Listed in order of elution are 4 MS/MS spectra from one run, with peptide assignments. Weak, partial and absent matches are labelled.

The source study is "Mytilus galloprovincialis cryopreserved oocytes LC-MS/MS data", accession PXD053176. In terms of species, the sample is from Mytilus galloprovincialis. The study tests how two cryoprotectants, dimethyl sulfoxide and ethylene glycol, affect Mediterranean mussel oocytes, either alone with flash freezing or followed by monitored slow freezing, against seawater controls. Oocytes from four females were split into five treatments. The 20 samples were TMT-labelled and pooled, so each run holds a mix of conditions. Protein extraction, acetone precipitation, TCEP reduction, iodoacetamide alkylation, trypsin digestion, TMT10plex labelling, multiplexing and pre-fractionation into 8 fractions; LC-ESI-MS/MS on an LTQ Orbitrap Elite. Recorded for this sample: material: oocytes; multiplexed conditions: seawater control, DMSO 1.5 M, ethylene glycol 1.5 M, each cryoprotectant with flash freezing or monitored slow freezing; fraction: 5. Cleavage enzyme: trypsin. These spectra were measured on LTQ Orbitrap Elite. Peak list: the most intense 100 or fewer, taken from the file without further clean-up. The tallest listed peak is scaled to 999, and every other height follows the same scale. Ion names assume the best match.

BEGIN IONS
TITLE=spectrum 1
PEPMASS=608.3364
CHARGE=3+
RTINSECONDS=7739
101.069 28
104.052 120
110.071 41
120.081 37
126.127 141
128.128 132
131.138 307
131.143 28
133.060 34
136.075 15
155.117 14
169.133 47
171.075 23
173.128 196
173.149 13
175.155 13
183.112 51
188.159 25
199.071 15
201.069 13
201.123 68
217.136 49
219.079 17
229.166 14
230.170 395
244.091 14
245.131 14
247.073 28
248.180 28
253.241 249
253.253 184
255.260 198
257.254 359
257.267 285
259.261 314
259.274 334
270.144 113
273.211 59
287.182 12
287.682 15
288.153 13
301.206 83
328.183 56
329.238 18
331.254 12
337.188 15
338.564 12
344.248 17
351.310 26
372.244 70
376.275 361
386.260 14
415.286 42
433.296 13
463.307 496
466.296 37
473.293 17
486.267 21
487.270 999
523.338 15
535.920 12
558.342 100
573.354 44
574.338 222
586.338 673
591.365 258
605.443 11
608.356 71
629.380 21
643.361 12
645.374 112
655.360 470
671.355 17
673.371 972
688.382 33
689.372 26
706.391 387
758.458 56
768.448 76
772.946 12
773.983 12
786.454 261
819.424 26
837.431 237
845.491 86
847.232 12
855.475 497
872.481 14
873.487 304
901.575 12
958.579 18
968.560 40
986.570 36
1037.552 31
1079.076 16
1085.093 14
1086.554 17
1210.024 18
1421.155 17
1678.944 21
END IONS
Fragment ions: 487.270 [b3], 673.371 [b5], 586.338 [b4], 855.475 [b7-H2O], 463.307 [y2], 655.360 [b5-H2O], 230.170 [intact tag], 706.391 [y4], 376.275 [y1], 131.138 [reporter ion], 873.487 [b7], 786.454 [b6], 591.365 [y3], 837.431 [y5], 574.338 [y3-NH3], 173.128 [internal SL-CO], 126.127 [reporter ion], 128.128 [reporter ion], 104.052 [imm M], 270.144 [internal SLS-H2O], 645.374 [a5], 558.342 [a4], 845.491 [a7], 301.206 [b1], 768.448 [b6-H2O], 372.244 [b2], 201.123 [internal SL], 273.211 [a1], 758.458 [a6], 183.112 [internal SL-H2O], 217.136 [internal LM-CO], 573.354 [y3-H2O], 968.560 [b8-H2O], 986.570 [b8], 688.382 [y4-H2O], 1037.552 [y7], 131.143 [reporter ion], 247.073 [internal MD], 689.372 [y4-NH3], 819.424 [y5-H2O], 958.579 [a8], 344.248 [a2], 219.079 [internal MD-CO], 244.091 [internal DQ], 245.131 [internal LM], 288.153 [internal SLS], 287.182 [y3-H2O(2+)]
Candidates, best first:
* (+229.16)-AADVSLSLMDQSK(+229.16) [0.99]
PTMs: a TMT 6/10/11-plex tag on the N-terminus and a TMT 6/10/11-plex tag on K13
Cleavages seen: 12 of 12
From protein: Vitellogenin domain-containing protein (MGAL_10B068583, A0A8B6DJL7)
Taxon: Mytilus galloprovincialis

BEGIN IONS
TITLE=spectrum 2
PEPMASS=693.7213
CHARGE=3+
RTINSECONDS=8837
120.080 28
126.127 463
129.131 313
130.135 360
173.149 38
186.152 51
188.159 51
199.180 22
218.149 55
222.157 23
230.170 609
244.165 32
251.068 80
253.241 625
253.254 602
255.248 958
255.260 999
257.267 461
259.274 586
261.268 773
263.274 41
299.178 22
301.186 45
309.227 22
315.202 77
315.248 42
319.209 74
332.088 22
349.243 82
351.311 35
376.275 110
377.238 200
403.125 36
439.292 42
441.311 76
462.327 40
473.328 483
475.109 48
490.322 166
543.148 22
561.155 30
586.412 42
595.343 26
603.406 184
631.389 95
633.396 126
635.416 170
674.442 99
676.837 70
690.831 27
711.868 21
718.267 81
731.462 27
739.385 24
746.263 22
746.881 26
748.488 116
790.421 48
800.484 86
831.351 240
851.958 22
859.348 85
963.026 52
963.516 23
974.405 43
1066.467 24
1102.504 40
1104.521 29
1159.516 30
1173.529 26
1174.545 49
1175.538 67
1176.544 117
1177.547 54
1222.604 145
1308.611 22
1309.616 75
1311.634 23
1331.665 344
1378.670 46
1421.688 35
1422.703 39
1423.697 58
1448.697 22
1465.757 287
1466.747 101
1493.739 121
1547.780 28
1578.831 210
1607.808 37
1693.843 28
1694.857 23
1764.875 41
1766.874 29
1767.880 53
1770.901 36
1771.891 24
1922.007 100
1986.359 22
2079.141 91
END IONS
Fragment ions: 230.170 [intact tag], 473.328 [y2], 126.127 [reporter ion], 130.135 [reporter ion], 129.131 [reporter ion], 377.238 [b1], 1493.739 [b11], 376.275 [y1], 2079.141 [precursor], 349.243 [a1], 586.412 [y3], 120.080 [imm F], 851.958 [y13(2+)]
Candidates, best first:
* (+229.16)-FSC(+57.02)PLC(+57.02)LGDTLIPK(+229.16) [0.80]
* anything else [0.20]

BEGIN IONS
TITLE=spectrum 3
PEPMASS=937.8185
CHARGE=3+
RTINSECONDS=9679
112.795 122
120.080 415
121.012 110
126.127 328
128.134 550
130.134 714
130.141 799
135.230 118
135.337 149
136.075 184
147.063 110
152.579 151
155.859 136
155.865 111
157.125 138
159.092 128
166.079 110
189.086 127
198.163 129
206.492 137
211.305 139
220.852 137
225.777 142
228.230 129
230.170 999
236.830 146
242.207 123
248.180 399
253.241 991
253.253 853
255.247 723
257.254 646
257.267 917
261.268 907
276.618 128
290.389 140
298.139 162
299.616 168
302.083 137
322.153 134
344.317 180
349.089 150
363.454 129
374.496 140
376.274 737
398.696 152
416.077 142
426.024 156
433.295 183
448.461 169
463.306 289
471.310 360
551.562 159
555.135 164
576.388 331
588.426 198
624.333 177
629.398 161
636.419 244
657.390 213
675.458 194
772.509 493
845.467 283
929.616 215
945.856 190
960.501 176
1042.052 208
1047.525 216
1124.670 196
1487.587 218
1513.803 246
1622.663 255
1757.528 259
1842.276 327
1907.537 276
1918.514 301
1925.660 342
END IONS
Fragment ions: 230.170 [intact tag], 130.141 [reporter ion], 376.274 [y1], 130.134 [reporter ion], 128.134 [reporter ion], 772.509 [y5], 120.080 [imm F], 471.310 [b3], 576.388 [y3], 126.127 [reporter ion], 463.306 [y2], 1047.525 [b8], 657.390 [b4], 675.458 [y4], 960.501 [b7], 629.398 [a4], 159.092 [imm W]
Candidates, best first:
* (+229.16)-AGLWSESSSSGFSVDDTPPVLSK(+229.16) [0.90]
PTMs: a TMT 6/10/11-plex tag on the N-terminus and a TMT 6/10/11-plex tag on K23
Cleavages seen: 9 of 22
From protein: Polycystin 2 (MGAL_10B040037, A0A8B6GBR6)
Taxon: Mytilus galloprovincialis

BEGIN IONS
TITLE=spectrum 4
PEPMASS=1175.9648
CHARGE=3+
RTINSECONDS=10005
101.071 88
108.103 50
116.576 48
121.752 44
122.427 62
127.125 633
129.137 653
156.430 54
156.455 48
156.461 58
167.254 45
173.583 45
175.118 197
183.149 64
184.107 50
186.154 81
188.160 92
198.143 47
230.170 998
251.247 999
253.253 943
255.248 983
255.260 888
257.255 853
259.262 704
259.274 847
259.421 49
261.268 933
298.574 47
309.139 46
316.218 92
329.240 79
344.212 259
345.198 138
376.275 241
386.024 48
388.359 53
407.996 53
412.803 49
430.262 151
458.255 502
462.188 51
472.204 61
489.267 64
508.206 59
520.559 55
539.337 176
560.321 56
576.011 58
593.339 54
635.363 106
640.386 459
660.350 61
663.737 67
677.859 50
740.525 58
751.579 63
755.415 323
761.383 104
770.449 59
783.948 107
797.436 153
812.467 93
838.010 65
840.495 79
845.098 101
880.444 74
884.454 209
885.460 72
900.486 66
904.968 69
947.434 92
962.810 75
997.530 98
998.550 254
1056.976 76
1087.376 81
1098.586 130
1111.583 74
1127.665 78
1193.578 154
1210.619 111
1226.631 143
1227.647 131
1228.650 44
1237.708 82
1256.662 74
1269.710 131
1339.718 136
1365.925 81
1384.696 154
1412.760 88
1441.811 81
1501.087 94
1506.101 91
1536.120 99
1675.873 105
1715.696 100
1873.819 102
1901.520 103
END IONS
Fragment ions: 230.170 [intact tag], 129.137 [reporter ion], 127.125 [reporter ion], 458.255 [b2], 640.386 [y3], 755.415 [y4], 344.212 [b1], 376.275 [y1], 884.454 [y5], 539.337 [y2], 797.436 [b5], 430.262 [a2], 1339.718 [y9], 1269.710 [b7], 1098.586 [y7], 783.948 [b10(2+)], 635.363 [b7(2+)], 997.530 [y6], 812.467 [internal PIEK(+229.16)D], 316.218 [a1], 101.071 [imm Q], 840.495 [b11(2+)], 1256.662 [b18-NH3(2+)], 885.460 [y5 isotope], 508.206 [internal TDQY], 560.321 [internal K(+229.16)DS]
Candidates, best first:
* (+229.16)-NNPIEK(+229.16)DSPLLTDQYLQTIEDTYK(+229.16) [0.99]
PTMs: a TMT 6/10/11-plex tag on the N-terminus, a TMT 6/10/11-plex tag on K6 and a TMT 6/10/11-plex tag on K24
Cleavages seen: 14 of 23
From protein: NADH dehydrogenase (Ubiquinone) 1 alpha subcomplex subunit 10 (MGAL_10B001464, A0A8B6EMD6)
Taxon: Mytilus galloprovincialis